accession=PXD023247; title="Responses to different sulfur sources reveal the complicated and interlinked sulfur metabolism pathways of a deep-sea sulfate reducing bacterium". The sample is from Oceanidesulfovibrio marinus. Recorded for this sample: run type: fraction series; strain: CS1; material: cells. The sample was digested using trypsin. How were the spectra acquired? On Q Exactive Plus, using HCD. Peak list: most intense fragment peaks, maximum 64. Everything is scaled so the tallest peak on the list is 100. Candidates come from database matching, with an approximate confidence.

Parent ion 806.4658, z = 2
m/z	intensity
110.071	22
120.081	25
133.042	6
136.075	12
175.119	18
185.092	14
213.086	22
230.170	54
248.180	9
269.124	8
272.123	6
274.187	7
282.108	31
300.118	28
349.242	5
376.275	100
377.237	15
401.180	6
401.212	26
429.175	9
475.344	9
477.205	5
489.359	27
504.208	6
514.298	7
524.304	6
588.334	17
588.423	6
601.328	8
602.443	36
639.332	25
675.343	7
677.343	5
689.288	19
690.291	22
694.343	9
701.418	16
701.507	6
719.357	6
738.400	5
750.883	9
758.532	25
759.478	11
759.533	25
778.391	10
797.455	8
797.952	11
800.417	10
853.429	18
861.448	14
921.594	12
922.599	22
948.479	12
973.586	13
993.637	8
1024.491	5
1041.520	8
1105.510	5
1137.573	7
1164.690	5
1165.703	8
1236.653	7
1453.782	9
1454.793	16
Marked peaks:
- y1 +K[TMT6plex], 376.275
- y2 +V, 475.344
- y3 +L, 588.423
- y7, 973.586
- b1 +[TMT6plex]-F, 377.237
- b2 +F, 524.304
- b3 +D, 639.332
- b4 +V, 738.400
- b5 +D, 853.429
- b7 +GN, 1024.491
- b8 +L, 1137.573
- b9 +V, 1236.653
- a1, 349.242
- parent-H2O^2, 797.455
- parent-NH3^2, 797.952
- internal VDG, 272.123
- immonium F, 120.081
- tag ion, 230.170
Likeliest peptide: [TMT6plex]-FFDVDGNLVK[TMT6plex]
How sure: confident
Monoisotopic mass: 1610.9074 Da | Mass error: +6.0 ppm | Intensity explained: 34% | Cleavages seen: 8 of 9 | Specificity: one end was not made by the enzyme